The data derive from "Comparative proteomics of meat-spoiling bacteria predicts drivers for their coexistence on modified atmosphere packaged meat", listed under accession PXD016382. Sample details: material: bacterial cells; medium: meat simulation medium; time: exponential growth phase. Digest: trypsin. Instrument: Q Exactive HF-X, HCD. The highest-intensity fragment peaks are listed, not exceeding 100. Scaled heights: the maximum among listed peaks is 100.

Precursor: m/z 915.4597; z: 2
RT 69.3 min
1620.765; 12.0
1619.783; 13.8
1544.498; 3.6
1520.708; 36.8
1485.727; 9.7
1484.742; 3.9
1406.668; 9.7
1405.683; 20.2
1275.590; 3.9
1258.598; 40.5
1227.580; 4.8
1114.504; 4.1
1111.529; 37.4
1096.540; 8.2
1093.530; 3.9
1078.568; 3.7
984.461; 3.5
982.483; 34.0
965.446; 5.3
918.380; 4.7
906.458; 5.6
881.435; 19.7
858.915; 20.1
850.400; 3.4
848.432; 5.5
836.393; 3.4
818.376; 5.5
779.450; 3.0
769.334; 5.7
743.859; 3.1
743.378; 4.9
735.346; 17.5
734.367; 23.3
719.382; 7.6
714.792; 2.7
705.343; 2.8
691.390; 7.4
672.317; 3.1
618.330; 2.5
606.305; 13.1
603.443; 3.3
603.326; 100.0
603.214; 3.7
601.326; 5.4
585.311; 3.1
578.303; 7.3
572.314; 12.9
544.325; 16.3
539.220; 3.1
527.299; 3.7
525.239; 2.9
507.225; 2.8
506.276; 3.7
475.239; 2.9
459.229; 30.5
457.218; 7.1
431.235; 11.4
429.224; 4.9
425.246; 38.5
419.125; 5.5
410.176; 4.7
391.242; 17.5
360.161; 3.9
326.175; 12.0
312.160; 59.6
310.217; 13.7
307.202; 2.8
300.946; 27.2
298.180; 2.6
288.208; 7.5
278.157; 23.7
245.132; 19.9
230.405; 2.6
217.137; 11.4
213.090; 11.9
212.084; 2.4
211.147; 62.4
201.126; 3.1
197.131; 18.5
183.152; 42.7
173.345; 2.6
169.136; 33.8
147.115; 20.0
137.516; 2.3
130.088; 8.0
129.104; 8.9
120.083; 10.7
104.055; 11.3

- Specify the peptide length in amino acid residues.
  A total of 15 residues.

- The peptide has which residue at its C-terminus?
  Lysine (K)

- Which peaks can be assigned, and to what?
  104.055: Imm-M
120.083: Imm-F
129.104: y1-H2O
130.088: y1-NH3
147.115: y1
169.136: PV-CO internal
183.152: a2
197.131: PV internal
211.147: b2
213.090: PD internal
278.157: y2
310.217: b3
312.160: PVD internal
326.175: PDL internal
360.161: DLM internal
391.242: y3
410.176: DFF internal
425.246: b4
457.218: MPDL internal
459.229: PVDF internal
506.276: y4
525.239: FFET internal
539.220: DFFE internal
572.314: b5
585.311: y5-H2O
603.326: y5
606.305: PVDFF internal
691.390: a6
719.382: b6
734.367: y6
735.346: PVDFFE internal
848.432: b7
850.400: y14-NH3++
858.915: y14++
881.435: y7
906.458: precursor-H2O++
965.446: y8-NH3
982.483: y8
1093.530: y9-H2O
1096.540: b9
1111.529: y9
1227.580: b10
1258.598: y10
1405.683: y11
1520.708: y12
1619.783: y13

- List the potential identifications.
  LPVDFFETFMPDLMK 0.99

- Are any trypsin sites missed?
  Zero missed sites.

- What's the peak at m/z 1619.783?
  m/z 1619.783: y13, the last 13 residues (VDFFETFMPDLMK), charge 1+.

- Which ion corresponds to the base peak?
  The annotation at m/z 603.326 is y5, which stands for the last 5 residues (PDLMK), charge 1+.

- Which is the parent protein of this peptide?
  Isoprenyl transferase (uppS, A0A2X0QGV0, Brochothrix thermosphacta), residues 95 to 109; the same sequence is also encoded elsewhere (other genes: 1).